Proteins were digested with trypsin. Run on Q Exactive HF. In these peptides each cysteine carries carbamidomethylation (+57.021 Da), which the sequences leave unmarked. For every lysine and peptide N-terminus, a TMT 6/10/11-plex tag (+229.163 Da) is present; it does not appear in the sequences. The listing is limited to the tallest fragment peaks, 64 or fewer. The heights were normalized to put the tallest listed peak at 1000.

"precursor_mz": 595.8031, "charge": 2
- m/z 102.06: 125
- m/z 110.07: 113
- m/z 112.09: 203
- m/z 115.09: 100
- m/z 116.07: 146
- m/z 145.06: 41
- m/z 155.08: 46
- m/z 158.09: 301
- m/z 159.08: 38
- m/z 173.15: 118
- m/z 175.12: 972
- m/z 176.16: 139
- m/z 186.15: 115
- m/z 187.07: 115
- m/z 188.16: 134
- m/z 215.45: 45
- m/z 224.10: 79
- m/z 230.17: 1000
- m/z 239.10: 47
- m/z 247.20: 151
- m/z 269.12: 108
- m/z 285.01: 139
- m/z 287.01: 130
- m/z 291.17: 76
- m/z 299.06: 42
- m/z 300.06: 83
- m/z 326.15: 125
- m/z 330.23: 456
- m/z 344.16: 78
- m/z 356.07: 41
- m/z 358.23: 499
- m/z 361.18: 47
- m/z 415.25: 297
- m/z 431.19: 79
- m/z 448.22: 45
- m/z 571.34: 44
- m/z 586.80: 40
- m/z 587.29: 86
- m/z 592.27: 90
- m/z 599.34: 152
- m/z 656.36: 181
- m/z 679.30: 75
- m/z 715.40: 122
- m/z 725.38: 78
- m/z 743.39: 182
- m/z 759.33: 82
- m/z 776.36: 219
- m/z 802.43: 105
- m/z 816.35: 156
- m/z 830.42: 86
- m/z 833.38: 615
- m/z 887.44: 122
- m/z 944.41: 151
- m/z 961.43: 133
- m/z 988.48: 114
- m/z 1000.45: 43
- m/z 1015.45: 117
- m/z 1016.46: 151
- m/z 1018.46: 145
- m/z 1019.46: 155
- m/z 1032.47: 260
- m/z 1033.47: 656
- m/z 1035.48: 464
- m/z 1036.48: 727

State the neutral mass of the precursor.
Take the m/z, subtract 1.00728, multiply what remains by 2, and you get 1189.592 Da.

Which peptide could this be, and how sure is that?
QGPSGSSGER 99%

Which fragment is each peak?
mz,ion
175.12,y1 +R
361.18,y3 +GE
448.22,y4 +S
592.27,y6 +GS
679.30,y7 +S
776.36,y8 +P
833.38,y9 +G
358.23,b1 +Q
415.25,b2 +G
599.34,b4 +PS
656.36,b5 +G
743.39,b6 +S
830.42,b7 +S
887.44,b8 +G
158.09,y1-NH3
344.16,y3-NH3
431.19,y4-NH3
759.33,y8-NH3
816.35,y9-NH3
725.38,b6-H2O
330.23,a1
571.34,a4
715.40,a6
802.43,a7
586.80,parent-H2O 2+
587.29,parent-NH3 2+
145.06,int. SG
155.08,int. GP
159.08,int. GE-CO
187.07,int. GE
102.06,Imm-E
112.09,Imm-R-NH3
230.17,tag ion

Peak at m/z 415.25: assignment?
m/z 415.25 is labelled b2, which refers to the first 2 residues (QG), charge 1+.